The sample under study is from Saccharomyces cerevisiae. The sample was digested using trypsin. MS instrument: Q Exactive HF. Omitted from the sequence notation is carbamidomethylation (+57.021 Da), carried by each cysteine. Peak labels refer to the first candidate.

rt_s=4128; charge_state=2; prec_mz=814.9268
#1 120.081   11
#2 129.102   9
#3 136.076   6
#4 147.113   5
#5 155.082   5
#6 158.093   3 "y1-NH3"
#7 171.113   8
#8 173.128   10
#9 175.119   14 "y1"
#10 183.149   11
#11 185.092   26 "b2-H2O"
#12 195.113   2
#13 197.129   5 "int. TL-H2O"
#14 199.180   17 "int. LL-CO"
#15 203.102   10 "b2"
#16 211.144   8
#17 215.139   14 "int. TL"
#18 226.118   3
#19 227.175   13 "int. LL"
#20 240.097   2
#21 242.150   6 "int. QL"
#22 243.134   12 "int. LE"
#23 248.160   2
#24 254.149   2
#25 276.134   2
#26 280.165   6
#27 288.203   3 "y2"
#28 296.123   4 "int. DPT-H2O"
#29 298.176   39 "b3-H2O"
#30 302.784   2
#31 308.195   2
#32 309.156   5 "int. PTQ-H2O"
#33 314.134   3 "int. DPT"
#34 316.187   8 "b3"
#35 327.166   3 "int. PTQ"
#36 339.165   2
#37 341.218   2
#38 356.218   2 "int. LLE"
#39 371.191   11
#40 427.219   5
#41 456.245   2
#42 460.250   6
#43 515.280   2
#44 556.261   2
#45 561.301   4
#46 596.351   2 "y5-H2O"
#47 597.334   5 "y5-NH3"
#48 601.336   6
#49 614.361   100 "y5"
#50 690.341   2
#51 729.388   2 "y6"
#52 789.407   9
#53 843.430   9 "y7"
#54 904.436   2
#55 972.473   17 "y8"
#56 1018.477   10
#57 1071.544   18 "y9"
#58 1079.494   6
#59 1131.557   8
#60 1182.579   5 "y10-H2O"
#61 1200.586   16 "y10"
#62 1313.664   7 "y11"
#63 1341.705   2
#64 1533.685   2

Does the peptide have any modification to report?
No, none.

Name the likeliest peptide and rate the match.
TTLLEVENDPTQLR
Match confidence: high, 99%

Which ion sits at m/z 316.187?
m/z 316.187 is identified as b3, representing the first 3 residues (TTL), charge 1+.